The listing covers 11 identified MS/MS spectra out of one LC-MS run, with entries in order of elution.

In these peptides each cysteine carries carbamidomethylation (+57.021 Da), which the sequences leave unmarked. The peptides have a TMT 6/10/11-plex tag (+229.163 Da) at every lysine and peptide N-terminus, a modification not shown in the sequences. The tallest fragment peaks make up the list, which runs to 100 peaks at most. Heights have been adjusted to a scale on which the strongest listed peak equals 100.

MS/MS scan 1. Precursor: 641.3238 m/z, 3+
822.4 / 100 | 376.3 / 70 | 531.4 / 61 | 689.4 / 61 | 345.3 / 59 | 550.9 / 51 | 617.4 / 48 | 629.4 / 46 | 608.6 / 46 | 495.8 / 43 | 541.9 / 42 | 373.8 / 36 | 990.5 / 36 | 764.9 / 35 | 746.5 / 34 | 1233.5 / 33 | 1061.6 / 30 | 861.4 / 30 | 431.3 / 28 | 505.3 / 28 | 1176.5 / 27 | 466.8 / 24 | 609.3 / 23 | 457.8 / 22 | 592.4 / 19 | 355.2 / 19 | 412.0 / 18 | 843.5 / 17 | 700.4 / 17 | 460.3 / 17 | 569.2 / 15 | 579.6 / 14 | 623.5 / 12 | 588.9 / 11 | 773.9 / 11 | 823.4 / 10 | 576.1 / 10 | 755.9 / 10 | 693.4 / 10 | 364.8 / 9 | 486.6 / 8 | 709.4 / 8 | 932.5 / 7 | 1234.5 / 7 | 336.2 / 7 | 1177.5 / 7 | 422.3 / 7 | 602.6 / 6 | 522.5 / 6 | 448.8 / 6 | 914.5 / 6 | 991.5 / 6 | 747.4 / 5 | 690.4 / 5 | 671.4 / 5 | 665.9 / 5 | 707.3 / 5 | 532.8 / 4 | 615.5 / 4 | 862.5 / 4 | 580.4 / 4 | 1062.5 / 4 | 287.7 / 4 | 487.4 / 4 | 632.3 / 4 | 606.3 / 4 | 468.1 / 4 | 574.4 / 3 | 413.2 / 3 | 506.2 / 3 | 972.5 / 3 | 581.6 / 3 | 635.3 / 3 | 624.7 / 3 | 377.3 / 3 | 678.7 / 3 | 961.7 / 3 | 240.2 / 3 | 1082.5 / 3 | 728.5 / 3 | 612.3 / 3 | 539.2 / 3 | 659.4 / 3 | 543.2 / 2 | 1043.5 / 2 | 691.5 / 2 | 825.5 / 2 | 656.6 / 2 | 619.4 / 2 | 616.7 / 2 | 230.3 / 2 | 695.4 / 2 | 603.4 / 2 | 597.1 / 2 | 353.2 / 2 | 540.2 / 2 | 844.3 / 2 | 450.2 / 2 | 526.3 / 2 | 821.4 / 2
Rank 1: EGYNEPAADGPSEK
How sure: almost certain
Labelled peaks:
376.3 y(1) +K
505.3 y(2) +E
592.4 y(3) +S
689.4 y(4) +P
345.3 y(4)(2+)
746.5 y(5) +G
373.8 y(5)(2+)
861.4 y(6) +D
431.3 y(6)(2+)
932.5 y(7) +A
466.8 y(7)(2+)
550.9 y(9)(2+) +PA
615.5 y(10)(2+) +E
693.4 b(4)
822.4 b(5) +E
460.3 b(6)(2+) +P
990.5 b(7) +A
495.8 b(7)(2+)
1061.6 b(8) +A
531.4 b(8)(2+)
1176.5 b(9) +D
588.9 b(9)(2+)
1233.5 b(10) +G
617.4 b(10)(2+)
665.9 b(11)(2+) +P
709.4 b(12)(2+) +S
574.4 y(3)-H2O
671.4 y(4)-H2O
843.5 y(6)-H2O
457.8 y(7)-H2O(2+)
972.5 b(7)-H2O
700.4 b(12)-H2O(2+)
764.9 b(13)-H2O(2+)
377.3 y(1) M+1
506.2 y(2) M+1
690.4 y(4) M+1
747.4 y(5) M+1
823.4 b(5) M+1
844.3 y(6)-H2O M+1
862.5 y(6) M+1
991.5 b(7) M+1
1062.5 b(8) M+1
1177.5 b(9) M+1
1234.5 b(10) M+1

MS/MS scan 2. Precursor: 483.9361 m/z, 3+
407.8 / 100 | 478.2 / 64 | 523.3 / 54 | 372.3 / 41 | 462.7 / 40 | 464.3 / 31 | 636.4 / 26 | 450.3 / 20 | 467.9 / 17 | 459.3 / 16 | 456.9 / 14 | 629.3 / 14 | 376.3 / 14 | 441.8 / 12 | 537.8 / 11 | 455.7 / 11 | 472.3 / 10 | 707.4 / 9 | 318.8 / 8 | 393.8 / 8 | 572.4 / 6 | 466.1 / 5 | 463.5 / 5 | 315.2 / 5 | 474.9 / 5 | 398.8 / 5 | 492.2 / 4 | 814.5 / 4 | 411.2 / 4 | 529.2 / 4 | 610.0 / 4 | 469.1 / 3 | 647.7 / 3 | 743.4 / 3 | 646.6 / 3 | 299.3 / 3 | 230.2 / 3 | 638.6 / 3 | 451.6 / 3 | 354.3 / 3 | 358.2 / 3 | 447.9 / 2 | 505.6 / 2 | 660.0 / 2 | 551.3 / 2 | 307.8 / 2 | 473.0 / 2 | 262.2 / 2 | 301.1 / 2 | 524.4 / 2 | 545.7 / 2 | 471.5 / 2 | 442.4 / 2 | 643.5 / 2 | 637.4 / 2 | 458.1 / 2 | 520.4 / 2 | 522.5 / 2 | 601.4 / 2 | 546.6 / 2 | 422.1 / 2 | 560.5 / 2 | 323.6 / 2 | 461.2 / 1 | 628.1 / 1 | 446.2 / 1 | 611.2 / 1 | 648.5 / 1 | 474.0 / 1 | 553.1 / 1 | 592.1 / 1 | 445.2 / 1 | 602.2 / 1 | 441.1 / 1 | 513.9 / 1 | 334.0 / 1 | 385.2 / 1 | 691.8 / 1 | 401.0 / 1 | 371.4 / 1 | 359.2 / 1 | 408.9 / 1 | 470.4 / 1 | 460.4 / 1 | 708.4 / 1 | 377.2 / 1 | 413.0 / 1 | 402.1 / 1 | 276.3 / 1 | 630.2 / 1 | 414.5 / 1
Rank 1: FDHNAIM(+15.99)K
How sure: almost certain
Labelled peaks:
376.3 y(1) +K
523.3 y(2) +M(+15.99)
636.4 y(3) +I
318.8 y(3)(2+)
707.4 y(4) +A
354.3 y(4)(2+)
411.2 y(5)(2+) +N
492.2 b(2) +FD
629.3 b(3) +H
743.4 b(4) +N
372.3 b(4)(2+)
814.5 b(5) +A
407.8 b(5)(2+)
464.3 a(2) or b(6)(2+)
478.2 precursor-H2O(3+)
524.4 y(2) M+1
630.2 b(3) M+1
637.4 y(3) M+1
708.4 y(4) M+1

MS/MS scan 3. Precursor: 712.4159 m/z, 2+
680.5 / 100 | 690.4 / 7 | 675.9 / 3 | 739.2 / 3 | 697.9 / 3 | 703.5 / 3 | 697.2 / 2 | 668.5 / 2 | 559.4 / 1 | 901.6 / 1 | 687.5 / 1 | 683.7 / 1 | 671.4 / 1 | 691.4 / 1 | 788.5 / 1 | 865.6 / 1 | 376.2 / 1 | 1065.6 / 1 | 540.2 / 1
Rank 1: ESLQTLM(+15.99)K
How sure: highly likely
Labelled peaks:
559.4 b(3) +ESL
687.5 b(4) +Q
788.5 b(5) +T
901.6 b(6) +L
703.5 precursor-H2O(2+)

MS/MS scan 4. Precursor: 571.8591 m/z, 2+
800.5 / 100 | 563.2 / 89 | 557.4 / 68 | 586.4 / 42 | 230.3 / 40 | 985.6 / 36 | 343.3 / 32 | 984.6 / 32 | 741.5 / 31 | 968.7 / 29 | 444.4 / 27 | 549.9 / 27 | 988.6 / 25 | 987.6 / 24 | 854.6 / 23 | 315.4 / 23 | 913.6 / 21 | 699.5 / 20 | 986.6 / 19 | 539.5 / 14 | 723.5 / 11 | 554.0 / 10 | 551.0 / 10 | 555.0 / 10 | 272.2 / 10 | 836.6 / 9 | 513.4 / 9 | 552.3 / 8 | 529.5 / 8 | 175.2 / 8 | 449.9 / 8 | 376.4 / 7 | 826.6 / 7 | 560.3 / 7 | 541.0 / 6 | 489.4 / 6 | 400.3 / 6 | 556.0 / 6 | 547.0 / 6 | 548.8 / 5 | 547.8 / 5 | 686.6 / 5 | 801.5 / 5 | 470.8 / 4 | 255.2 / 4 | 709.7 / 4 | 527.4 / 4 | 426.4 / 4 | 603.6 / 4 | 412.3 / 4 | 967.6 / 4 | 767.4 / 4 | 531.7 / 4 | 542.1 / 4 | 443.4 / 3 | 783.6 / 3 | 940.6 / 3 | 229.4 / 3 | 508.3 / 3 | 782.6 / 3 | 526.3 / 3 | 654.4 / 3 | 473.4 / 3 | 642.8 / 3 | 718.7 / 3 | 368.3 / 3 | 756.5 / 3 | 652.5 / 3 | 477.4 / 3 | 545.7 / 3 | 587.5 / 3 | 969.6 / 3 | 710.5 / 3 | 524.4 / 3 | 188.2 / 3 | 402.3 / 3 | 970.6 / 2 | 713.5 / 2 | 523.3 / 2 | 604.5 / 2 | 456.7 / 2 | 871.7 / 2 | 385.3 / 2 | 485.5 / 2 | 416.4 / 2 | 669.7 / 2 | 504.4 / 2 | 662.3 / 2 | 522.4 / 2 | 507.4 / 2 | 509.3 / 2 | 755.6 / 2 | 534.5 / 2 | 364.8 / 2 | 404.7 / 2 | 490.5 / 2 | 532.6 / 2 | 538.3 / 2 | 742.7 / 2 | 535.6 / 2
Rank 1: ITLPSINR
How sure: almost certain
Labelled peaks:
175.2 y(1) +R
402.3 y(3) +IN
489.4 y(4) +S
586.4 y(5) +P
699.5 y(6) +L
800.5 y(7) +T
343.3 b(1) +I
444.4 b(2) +T
557.4 b(3) +L
741.5 b(5) +PS
854.6 b(6) +I
968.7 b(7) +N
272.2 y(2)-NH3
385.3 y(3)-NH3
782.6 y(7)-H2O
426.4 b(2)-H2O
539.5 b(3)-H2O
723.5 b(5)-H2O
836.6 b(6)-H2O
315.4 a(1)
416.4 a(2)
529.5 a(3)
713.5 a(5)
826.6 a(6)
563.2 precursor-H2O(2+)
490.5 y(4) M+1
587.5 y(5) M+1
801.5 y(7) M+1
969.6 b(7) M+1

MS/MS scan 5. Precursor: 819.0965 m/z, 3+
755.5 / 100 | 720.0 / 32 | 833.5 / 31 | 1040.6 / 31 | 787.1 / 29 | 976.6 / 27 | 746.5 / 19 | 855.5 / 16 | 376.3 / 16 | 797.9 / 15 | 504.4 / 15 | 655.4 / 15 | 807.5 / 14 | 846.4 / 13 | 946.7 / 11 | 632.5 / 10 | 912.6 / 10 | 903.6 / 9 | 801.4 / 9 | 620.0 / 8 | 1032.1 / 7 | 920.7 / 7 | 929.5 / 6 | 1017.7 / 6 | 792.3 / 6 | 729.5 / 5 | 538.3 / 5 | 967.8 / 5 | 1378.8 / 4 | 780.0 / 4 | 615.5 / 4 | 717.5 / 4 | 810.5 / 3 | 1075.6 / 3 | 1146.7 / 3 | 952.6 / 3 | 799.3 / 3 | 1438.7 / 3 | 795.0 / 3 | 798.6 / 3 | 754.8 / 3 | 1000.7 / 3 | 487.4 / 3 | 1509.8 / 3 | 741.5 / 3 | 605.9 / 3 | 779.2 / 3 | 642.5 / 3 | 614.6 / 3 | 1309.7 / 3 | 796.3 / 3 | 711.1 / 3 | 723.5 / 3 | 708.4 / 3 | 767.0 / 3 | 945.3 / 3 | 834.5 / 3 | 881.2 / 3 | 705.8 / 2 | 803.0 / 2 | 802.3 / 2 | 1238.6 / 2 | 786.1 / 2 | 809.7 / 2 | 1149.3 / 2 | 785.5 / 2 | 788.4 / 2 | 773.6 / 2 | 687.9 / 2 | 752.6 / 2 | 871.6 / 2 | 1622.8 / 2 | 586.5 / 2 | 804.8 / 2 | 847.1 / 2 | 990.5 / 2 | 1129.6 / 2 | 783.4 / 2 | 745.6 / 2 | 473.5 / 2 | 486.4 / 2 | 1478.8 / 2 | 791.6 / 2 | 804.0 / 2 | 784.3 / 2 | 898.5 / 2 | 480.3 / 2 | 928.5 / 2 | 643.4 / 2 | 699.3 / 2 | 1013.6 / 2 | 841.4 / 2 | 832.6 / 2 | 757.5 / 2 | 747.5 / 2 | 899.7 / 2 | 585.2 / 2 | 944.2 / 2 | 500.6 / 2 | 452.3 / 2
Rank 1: LHYIM(+15.99)GDYAEALSNQQK
How sure: almost certain
Labelled peaks:
376.3 y(1) +K
504.4 y(2) +Q
632.5 y(3) +Q
746.5 y(4) +N
833.5 y(5) +S
946.7 y(6) +L
1017.7 y(7) +A
1146.7 y(8) +E
1075.6 b(7)
538.3 b(7)(2+)
1238.6 b(8) +Y
620.0 b(8)(2+)
1309.7 b(9) +A
655.4 b(9)(2+)
1438.7 b(10) +E
720.0 b(10)(2+)
1509.8 b(11) +A
755.5 b(11)(2+)
1622.8 b(12) +L
855.5 b(13)(2+) +S
912.6 b(14)(2+) +N
976.6 b(15)(2+) +Q
1040.6 b(16)(2+) +Q
487.4 y(2)-NH3
1000.7 y(7)-NH3
1129.6 y(8)-NH3
846.4 b(13)-H2O(2+)
903.6 b(5) or b(14)-H2O(2+)
747.5 y(4) M+1
834.5 y(5) M+1

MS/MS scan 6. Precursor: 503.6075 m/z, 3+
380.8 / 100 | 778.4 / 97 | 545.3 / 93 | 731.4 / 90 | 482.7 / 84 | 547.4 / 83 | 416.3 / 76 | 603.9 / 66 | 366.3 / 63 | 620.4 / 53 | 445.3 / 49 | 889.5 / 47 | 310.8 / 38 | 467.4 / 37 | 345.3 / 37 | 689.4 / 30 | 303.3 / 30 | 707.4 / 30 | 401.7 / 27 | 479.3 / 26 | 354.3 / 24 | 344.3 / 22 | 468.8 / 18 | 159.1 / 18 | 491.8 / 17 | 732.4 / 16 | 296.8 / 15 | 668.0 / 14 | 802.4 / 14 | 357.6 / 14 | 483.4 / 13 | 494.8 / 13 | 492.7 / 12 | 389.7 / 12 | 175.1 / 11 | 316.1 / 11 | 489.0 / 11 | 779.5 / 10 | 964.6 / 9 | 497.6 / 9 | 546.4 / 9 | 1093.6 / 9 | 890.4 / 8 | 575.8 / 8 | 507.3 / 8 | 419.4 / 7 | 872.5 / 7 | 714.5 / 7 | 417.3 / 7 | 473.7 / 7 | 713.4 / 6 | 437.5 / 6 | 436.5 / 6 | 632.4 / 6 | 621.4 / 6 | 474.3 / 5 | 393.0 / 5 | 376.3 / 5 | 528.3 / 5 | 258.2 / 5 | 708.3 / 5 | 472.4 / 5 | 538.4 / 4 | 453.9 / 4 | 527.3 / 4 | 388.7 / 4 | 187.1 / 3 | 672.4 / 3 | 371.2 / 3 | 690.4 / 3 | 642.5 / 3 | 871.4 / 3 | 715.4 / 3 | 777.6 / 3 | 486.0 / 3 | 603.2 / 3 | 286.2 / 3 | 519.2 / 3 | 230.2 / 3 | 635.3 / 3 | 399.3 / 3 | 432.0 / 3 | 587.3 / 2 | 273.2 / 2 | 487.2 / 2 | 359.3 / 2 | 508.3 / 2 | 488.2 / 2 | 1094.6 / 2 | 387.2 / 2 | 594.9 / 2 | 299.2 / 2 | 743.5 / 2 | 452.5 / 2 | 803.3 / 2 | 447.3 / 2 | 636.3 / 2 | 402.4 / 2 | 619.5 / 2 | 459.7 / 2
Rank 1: NYISAWELQR
How sure: almost certain
Labelled peaks:
175.1 y(1) +R
303.3 y(2) +Q
416.3 y(3) +L
545.3 y(4) +E
731.4 y(5) +W
366.3 y(5)(2+)
802.4 y(6) +A
401.7 y(6)(2+)
889.5 y(7) +S
445.3 y(7)(2+)
344.3 b(1) +N
507.3 b(2) +Y
620.4 b(3) +I
707.4 b(4) +S
354.3 b(4)(2+)
778.4 b(5) +A
389.7 b(5)(2+)
964.6 b(6) +W
482.7 b(6)(2+)
1093.6 b(7) +E
547.4 b(7)(2+)
603.9 b(8)(2+) +L
668.0 b(9)(2+) +Q
286.2 y(2)-NH3
399.3 y(3)-NH3
527.3 y(4)-H2O
528.3 y(4)-NH3
713.4 y(5)-H2O
689.4 b(4)-H2O
380.8 b(5)-H2O(2+)
479.3 a(2)
497.6 precursor-H2O(3+)
159.1 imm(W)
417.3 y(3) M+1
508.3 b(2) M+1
546.4 y(4) M+1
621.4 b(3) M+1
708.3 b(4) M+1
732.4 y(5) M+1
779.5 b(5) M+1
803.3 y(6) M+1
890.4 y(7) M+1
1094.6 b(7) M+1

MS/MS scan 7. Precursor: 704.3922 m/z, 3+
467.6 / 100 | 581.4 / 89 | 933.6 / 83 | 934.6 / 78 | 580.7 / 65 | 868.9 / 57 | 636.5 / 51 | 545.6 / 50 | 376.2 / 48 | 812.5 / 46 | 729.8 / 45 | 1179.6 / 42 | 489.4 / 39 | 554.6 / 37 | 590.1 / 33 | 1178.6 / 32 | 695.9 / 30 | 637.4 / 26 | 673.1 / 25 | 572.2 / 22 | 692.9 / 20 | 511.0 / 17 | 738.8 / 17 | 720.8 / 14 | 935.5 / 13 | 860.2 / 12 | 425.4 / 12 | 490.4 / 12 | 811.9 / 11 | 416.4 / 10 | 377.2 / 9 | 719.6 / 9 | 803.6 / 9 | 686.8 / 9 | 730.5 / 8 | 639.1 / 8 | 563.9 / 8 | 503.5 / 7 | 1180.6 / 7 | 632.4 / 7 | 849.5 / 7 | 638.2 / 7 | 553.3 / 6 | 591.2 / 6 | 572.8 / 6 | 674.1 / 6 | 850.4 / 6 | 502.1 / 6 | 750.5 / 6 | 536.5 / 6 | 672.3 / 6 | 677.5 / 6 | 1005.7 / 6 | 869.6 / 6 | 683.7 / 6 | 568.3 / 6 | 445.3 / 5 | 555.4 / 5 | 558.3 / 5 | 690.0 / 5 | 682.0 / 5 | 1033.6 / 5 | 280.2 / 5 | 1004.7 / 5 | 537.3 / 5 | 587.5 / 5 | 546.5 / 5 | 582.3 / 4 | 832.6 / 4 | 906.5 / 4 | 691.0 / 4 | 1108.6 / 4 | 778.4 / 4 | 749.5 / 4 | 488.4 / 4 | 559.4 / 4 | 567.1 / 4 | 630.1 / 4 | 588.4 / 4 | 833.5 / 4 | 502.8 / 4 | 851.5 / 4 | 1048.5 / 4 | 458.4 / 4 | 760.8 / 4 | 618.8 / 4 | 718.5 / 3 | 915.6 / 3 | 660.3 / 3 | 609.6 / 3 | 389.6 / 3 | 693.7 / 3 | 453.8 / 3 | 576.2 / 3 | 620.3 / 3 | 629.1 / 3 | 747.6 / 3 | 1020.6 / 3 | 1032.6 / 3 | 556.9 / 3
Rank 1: SVM(+15.99)NTAGNSAPSLFLK
How sure: almost certain
Labelled peaks:
376.2 y(1) +K
489.4 y(2) +L
636.5 y(3) +F
749.5 y(4) +L
933.6 y(6) +PS
1004.7 y(7) +A
416.4 b(2) +SV
677.5 b(4) +M(+15.99)N
778.4 b(5) +T
849.5 b(6) +A
425.4 b(6)(2+)
906.5 b(7) +G
1020.6 b(8) +N
511.0 b(8)(2+)
554.6 b(9)(2+) +S
1178.6 b(10) +A
590.1 b(10)(2+)
738.8 b(13)(2+) +PSL
811.9 b(14)(2+) +F
868.9 b(15)(2+) +L
580.7 b(10)-H2O(2+)
377.2 y(1) M+1
490.4 y(2) M+1
637.4 y(3) M+1

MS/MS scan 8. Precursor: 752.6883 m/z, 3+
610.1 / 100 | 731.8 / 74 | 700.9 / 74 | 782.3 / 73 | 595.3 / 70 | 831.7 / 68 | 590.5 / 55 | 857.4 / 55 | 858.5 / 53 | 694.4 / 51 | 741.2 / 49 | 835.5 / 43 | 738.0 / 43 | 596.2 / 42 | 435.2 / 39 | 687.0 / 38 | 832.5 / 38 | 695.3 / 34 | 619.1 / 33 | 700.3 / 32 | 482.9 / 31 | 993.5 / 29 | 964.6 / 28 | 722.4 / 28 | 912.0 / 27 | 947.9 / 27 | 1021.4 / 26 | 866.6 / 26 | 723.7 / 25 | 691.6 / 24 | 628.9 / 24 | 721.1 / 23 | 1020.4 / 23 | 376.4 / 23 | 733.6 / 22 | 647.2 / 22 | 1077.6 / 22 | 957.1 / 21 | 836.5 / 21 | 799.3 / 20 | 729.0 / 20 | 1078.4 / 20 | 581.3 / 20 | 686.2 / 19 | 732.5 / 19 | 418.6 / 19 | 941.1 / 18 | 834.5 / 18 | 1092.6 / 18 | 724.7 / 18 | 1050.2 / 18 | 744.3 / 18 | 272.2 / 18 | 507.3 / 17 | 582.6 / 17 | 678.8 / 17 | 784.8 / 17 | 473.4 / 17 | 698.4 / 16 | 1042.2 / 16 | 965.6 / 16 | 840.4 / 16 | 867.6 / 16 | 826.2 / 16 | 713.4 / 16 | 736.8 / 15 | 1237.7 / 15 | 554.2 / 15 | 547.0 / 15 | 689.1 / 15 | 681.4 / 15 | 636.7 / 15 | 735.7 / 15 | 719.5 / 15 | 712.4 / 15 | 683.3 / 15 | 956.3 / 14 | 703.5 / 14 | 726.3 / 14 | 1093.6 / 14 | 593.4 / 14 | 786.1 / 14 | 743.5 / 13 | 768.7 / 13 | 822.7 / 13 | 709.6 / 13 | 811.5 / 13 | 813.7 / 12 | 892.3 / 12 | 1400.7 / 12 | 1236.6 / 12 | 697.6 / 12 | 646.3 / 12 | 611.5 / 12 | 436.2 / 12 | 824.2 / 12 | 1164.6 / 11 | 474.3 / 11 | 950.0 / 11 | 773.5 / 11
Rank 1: EFSELEQSGYYVCYPR
How sure: almost certain
Labelled peaks:
272.2 y(2) +PR
435.2 y(3) +Y
595.3 y(4) +C
694.4 y(5) +V
857.4 y(6) +Y
1020.4 y(7) +Y
1077.6 y(8) +G
1164.6 y(9) +S
593.4 b(3) +EFS
722.4 b(4) +E
835.5 b(5) +L
964.6 b(6) +E
482.9 b(6)(2+)
1092.6 b(7) +Q
590.5 b(8)(2+) +S
1236.6 b(9) +G
619.1 b(9)(2+)
700.3 b(10)(2+) +Y
782.3 b(11)(2+) +Y
831.7 b(12)(2+) +V
840.4 y(6)-NH3
610.1 b(9)-H2O(2+)
436.2 y(3) M+1
836.5 b(5) M+1
965.6 b(6) M+1
1093.6 b(7) M+1

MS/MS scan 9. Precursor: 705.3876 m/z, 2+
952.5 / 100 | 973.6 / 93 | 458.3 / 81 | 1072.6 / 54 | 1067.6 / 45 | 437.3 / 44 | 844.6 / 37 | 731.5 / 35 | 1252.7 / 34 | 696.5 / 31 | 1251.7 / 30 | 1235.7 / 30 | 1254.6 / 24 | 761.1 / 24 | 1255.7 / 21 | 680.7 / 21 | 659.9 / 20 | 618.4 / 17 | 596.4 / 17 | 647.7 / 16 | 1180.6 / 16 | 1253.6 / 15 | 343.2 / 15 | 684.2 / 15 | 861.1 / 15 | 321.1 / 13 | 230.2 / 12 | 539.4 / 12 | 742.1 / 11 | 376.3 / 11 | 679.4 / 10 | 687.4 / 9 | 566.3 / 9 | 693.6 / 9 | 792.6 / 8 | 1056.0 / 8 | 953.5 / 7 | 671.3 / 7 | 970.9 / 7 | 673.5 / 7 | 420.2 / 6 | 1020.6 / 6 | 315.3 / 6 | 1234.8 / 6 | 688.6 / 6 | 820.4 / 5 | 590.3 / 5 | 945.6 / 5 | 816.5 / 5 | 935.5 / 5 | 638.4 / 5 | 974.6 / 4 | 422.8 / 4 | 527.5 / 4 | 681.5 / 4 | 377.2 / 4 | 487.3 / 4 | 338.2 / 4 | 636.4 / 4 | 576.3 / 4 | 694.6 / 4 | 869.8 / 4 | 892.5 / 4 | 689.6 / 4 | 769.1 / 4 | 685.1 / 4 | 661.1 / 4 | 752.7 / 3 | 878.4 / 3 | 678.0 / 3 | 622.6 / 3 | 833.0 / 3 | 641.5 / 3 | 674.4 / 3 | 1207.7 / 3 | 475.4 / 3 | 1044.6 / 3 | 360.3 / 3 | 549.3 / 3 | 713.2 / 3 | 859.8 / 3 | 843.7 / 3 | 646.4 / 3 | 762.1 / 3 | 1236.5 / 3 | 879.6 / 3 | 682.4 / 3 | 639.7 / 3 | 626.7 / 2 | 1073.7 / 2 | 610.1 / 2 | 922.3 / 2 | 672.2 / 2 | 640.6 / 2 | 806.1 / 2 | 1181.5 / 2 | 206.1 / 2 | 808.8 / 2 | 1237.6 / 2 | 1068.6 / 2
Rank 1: LDCLIEVYR
How sure: almost certain
Labelled peaks:
338.2 y(2) +YR
437.3 y(3) +V
566.3 y(4) +E
679.4 y(5) +I
792.6 y(6) +L
952.5 y(7) +C
1067.6 y(8) +D
343.2 b(1) +L
458.3 b(2) +D
618.4 b(3) +C
731.5 b(4) +L
844.6 b(5) +I
973.6 b(6) +E
1072.6 b(7) +V
1235.7 b(8) +Y
321.1 y(2)-NH3
420.2 y(3)-NH3
935.5 y(7)-NH3
315.3 a(1)
590.3 a(3)
816.5 a(5)
945.6 a(6)
1207.7 a(8)
696.5 precursor-H2O(2+)
953.5 y(7) M+1
974.6 b(6) M+1
1068.6 y(8) M+1
1073.7 b(7) M+1
1236.5 b(8) M+1

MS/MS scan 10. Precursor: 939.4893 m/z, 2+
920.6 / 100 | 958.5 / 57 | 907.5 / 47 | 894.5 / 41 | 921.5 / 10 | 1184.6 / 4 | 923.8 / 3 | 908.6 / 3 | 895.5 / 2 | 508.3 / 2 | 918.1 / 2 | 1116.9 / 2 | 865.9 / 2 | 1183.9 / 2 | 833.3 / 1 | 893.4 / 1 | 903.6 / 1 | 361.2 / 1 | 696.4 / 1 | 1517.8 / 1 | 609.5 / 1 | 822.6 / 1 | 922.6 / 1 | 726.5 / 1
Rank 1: MFTSM(+15.99)DPPPVELIR
How sure: highly likely
Labelled peaks:
726.5 y(6)
920.6 y(8) +PP
508.3 b(2) +MF
696.4 b(4) +TS
958.5 b(6) +M(+15.99)D
921.5 y(8) M+1

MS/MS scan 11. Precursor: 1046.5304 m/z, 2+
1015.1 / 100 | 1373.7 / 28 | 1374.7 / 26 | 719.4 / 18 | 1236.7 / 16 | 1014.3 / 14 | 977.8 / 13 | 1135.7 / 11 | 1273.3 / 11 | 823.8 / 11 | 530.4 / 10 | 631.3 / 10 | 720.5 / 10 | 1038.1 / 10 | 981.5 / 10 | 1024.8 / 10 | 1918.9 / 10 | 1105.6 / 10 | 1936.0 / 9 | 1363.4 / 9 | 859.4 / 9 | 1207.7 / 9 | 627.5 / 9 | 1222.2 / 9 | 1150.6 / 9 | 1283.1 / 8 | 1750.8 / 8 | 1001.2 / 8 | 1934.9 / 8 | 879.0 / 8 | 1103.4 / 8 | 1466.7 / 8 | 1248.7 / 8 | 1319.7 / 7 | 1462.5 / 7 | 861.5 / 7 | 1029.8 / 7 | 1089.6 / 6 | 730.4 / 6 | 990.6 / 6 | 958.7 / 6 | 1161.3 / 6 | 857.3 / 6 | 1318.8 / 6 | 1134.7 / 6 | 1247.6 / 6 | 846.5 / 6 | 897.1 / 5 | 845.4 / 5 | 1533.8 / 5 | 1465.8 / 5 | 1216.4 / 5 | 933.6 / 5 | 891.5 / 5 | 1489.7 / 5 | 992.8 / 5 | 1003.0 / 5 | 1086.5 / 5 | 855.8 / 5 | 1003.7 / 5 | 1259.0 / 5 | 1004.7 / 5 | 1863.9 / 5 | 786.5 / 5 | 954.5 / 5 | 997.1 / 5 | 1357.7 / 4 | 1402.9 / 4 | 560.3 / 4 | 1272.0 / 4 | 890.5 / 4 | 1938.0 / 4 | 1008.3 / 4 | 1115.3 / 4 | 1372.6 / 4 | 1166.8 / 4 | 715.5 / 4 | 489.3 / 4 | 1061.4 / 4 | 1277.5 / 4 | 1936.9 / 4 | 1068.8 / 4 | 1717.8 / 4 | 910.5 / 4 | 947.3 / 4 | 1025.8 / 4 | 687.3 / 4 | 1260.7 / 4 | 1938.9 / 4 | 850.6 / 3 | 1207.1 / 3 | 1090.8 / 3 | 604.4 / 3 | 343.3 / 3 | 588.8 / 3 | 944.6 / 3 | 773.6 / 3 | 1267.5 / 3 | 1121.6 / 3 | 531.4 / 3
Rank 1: LCTDNGIMIAWNGIER
How sure: highly likely
Labelled peaks:
845.4 y(7)
958.7 y(8) +I
1089.6 y(9) +M
1373.7 y(12) +NGI
687.3 y(12)(2+)
343.3 b(1) +L
604.4 b(3) +CT
719.4 b(4) +D
890.5 b(6) +NG
1003.7 b(7) +I
1134.7 b(8) +M
1247.6 b(9) +I
1318.8 b(10) +A
720.5 b(4) M+1
1090.8 y(9) M+1
1374.7 y(12) M+1

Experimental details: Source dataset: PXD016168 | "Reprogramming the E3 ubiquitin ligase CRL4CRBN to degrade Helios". Sample organism: Homo sapiens. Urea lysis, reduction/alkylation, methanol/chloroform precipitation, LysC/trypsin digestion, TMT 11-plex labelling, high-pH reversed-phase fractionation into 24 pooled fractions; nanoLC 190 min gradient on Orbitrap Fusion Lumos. Recorded for this sample: run type: fraction series; strain: Jurkat; material: cells; health: T-cell acute lymphoblastic leukemia cell line; time: 4 hours; tmt channels: vehicle (DMSO) x3, ALV1 1 µM, ALV2 1 µM; fraction: 9. The sample was digested using trypsin. Fragmentation was carried out by CID, with Orbitrap Fusion Lumos as the instrument. MS2 resolution: low (0.5 m/z tolerance).